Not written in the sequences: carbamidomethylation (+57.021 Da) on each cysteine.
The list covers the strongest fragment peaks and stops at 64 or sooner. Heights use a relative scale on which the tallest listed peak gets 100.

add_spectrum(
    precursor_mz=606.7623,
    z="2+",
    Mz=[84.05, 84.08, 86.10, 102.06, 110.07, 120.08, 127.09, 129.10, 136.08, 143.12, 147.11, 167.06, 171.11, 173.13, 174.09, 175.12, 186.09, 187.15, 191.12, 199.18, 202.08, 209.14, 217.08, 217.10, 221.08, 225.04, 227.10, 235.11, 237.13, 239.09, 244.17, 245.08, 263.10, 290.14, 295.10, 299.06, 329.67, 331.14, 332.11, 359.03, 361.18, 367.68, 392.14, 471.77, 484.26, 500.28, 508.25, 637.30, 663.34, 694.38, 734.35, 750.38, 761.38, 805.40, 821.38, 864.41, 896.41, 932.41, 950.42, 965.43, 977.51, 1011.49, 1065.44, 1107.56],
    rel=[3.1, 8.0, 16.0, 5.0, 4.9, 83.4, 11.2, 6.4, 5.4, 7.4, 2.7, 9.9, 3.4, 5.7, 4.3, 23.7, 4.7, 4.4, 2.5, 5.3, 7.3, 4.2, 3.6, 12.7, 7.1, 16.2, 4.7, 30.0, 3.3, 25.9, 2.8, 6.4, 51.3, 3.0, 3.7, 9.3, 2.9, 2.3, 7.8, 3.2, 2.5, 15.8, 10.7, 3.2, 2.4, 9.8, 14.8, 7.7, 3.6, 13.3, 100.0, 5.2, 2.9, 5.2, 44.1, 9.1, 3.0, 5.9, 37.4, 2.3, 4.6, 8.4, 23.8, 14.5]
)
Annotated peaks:
| m/z | ion |
|---|---|
| 734.35 | y6+ |
| 120.08 | immonium F |
| 263.10 | b2+ |
| 821.38 | y7+ |
| 950.42 | y8+ |
| 235.11 | a2+ |
| 1065.44 | y9+ |
| 175.12 | y1+ |
| 367.68 | y6++ |
| 508.25 | y4+ |
| 392.14 | b3+ |
| 332.11 | internal DES |
| 637.30 | y5+ |
| 245.08 | internal DE |
| 932.41 | y8-H2O+ |
| 102.06 | immonium E |
| 227.10 | internal PE |
| 217.08 | internal ES |
| 84.05 | immonium E-H2O |
| 290.14 | y2+ |
| 361.18 | y3+ |
Possible identities:
#1 FDESPEFADR (confidence 99%)
Calculated monoisotopic mass: 1211.5095 Da
Intensity explained: 63%
Protein's organism: Pseudomonas aeruginosa
Precursor neutral mass: 1211.510 Da
Order not shown by the fragments: none

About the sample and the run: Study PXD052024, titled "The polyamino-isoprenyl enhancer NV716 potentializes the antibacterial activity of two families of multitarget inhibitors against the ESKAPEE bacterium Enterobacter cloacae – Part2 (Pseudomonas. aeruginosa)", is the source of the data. Species sampled: Pseudomonas aeruginosa BWHPSA046. The proteins were cleaved with trypsin. Mass spectrometer: Q Exactive Plus. Fragment peaks have been charge-reduced to 1+ wherever their charge could be determined.